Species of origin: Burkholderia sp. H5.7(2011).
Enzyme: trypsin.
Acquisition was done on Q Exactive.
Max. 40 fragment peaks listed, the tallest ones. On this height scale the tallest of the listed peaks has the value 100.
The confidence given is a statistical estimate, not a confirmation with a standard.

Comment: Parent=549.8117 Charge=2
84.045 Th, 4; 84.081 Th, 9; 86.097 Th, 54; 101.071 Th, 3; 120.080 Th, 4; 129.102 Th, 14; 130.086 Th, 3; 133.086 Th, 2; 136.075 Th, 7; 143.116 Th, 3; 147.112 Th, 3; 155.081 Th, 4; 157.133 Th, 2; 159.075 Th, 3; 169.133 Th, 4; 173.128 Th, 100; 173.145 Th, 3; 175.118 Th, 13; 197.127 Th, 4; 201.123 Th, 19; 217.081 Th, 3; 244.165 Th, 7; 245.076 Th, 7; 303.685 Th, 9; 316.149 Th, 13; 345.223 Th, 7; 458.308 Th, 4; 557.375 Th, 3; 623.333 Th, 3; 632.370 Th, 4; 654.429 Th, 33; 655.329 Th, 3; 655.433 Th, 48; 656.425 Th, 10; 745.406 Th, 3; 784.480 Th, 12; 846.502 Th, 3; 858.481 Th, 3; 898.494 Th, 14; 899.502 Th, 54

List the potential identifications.
SIDEPVIGLR
Estimated probability: 0.99

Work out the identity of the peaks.
* 175.12 = y1
* 345.22 = y3
* 458.31 = y4
* 557.38 = y5
* 654.43 = y6
* 898.49 = y8
* 201.12 = b2
* 316.15 = b3
* 173.13 = a2
* 169.13 = internal PV-CO
* 197.13 = internal PV
* 217.08 = internal DE-CO
* 245.08 = internal DE
* 84.05 = immonium E-H2O
* 86.10 = immonium L/I

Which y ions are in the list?
y1, y3, y4, y5, y6 and y8.